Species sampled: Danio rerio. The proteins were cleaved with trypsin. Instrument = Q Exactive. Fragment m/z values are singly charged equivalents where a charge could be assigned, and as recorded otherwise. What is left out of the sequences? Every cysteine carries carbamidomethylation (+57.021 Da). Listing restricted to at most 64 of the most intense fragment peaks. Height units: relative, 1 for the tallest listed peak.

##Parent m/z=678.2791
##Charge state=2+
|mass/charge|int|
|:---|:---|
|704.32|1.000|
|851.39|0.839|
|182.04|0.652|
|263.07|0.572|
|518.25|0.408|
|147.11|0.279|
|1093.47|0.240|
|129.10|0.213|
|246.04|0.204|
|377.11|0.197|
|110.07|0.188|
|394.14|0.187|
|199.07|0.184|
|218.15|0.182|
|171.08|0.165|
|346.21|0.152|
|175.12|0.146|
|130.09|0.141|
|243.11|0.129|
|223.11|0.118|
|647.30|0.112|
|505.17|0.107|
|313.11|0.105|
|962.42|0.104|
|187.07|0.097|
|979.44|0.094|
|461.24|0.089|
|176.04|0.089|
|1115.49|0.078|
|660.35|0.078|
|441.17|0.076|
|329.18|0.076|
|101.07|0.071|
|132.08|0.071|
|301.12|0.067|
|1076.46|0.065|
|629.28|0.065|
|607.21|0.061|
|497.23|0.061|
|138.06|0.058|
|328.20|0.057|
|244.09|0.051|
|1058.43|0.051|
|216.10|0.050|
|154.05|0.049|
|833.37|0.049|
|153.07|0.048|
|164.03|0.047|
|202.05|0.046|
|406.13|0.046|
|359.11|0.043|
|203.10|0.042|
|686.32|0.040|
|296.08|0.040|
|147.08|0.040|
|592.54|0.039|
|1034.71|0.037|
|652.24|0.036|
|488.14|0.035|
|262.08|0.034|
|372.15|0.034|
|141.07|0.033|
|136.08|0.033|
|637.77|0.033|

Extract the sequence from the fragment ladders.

The uncharged mass of the precursor at m/z 678.2791 (2+) is 1354.544 Da.

y series, C-terminal residue first, counted from water plus a proton (19.018):
y1 147.11: +128.09 = K
y2 218.15: +71.04 = A
y3 346.21: +128.06 = Q
y5 518.25: +172.04 = possibly D + G (order not shown)
y6 647.30: +129.05 = E
y7 704.32: +57.02 = G
y8 851.39: +147.07 = F
y9 979.44: +128.05 = Q
Remaining mass between the last y ion and MH+: 376.11 = an unresolved gap

The b series goes from the N-terminus, and its starting value is a proton (1.007):
b2 263.07: +262.06 = possibly D + M(+15.99), or M + M (order not shown)
b3 377.11: +114.04 = N
b4 505.17: +128.06 = Q
b5 652.24: +147.07 = F

Reading, N- to C-terminus: (262.06 Da)NQFGE(172.04 Da)QAK (unresolved stretches are given as masses).

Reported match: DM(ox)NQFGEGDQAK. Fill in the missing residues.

262.06 = DM(ox) (calculated 262.062)
172.04 = GD (calculated 172.048)
The whole peptide comes to 1354.546 Da, against 1354.544 measured.

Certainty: 99%
Assigned peaks: 147.11 -> y1, 218.15 -> y2, 346.21 -> y3, 518.25 -> y5, 647.30 -> y6, 704.32 -> y7, 851.39 -> y8, 979.44 -> y9, 263.07 -> b2, 377.11 -> b3, 505.17 -> b4, 652.24 -> b5, 129.10 -> y1-H2O, 130.09 -> y1-NH3, 328.20 -> y3-H2O, 329.18 -> y3-NH3, 686.32 -> y7-H2O, 962.42 -> y9-NH3, 1076.46 -> y10-NH3, 199.07 -> b2-CH4SO, 313.11 -> b3-CH4SO, 441.17 -> b4-CH4SO, 488.14 -> b4-NH3, 187.07 -> int. GE, 216.10 -> int. DQ-CO, 243.11 -> int. NQ, 244.09 -> int. DQ, 262.08 -> int. M(ox)N, 372.15 -> int. GDQA, 101.07 -> imm(Q)